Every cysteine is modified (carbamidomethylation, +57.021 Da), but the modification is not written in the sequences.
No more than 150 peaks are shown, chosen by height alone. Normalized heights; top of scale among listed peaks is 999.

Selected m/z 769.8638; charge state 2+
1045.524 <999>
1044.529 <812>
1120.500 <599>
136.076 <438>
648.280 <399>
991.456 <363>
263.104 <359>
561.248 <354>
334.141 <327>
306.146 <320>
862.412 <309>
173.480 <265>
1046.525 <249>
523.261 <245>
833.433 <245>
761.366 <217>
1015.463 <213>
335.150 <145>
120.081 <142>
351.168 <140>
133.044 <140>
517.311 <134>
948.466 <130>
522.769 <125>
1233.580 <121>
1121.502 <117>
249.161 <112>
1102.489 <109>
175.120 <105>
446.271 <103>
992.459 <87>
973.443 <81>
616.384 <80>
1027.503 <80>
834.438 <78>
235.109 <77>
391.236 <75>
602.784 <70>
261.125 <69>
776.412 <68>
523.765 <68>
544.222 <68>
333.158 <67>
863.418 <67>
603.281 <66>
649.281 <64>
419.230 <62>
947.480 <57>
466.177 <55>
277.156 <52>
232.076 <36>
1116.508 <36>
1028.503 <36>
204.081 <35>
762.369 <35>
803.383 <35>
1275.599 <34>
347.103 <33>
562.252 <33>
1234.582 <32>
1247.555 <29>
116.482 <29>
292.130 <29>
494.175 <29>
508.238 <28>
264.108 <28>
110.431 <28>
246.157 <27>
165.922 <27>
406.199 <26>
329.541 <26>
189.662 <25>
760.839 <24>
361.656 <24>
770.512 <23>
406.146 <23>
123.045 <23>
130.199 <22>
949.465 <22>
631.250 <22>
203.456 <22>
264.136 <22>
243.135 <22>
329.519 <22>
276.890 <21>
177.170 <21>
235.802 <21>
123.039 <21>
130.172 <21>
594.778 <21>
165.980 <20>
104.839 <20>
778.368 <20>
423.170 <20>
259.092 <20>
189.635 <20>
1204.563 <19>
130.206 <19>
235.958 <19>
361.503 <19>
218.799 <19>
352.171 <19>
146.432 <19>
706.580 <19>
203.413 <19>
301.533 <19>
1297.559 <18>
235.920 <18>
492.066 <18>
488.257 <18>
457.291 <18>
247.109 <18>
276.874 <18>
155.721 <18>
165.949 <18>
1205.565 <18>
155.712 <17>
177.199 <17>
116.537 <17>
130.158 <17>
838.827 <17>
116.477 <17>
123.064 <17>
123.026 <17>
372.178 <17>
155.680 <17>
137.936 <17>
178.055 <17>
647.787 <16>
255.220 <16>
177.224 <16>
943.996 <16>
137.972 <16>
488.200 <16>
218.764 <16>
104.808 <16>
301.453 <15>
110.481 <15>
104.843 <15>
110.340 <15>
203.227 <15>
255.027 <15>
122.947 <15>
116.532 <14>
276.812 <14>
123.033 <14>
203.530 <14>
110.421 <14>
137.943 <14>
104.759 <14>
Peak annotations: 175.12 y1, 335.15 y2, 561.25 y4, 648.28 y5, 761.37 y6, 862.41 y7, 991.46 y8, 1120.50 y9, 1233.58 y10, 306.15 b3, 419.23 b4, 778.37 b7, 544.22 y4-17, 631.25 y5-17, 372.18 y6-18(2+), 973.44 y8-18, 1102.49 y9-18, 391.24 a4, 406.20 int YIE, 133.04 imm. C(cam), 136.08 imm. Y, 562.25 y4 M+1, 649.28 y5 M+1, 762.37 y6 M+1, 863.42 y7 M+1, 992.46 y8 M+1, 1121.50 y9 M+1, 1234.58 y10 M+1
Sequence: AAYIEETLSPECR - 99%
Modified residues: only the fixed ones
Molecular formula: C65H103N17O24S
Monoisotopic mass: 1537.7083 Da
Intensity explained: 37%
Bonds covered: 9 of 12
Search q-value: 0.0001
Protein match: Guanylate kinase (gmk, Q72DM9)
Neutral mass: 1537.713 Da

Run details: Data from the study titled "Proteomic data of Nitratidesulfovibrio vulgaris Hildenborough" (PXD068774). The sample under study is from Nitratidesulfovibrio vulgaris str. Hildenborough. Sample details: strain: Hildenborough DSM 644; material: whole cell pellet; treatment: no sulfamethoxazole; dose: 0 µM; medium: hydrogen, acetate, sulfate; time: day 31, late stationary phase; extract: tryptic digest of crude extract. The digestion used trypsin. Instrument: Orbitrap Fusion (fragmentation by HCD).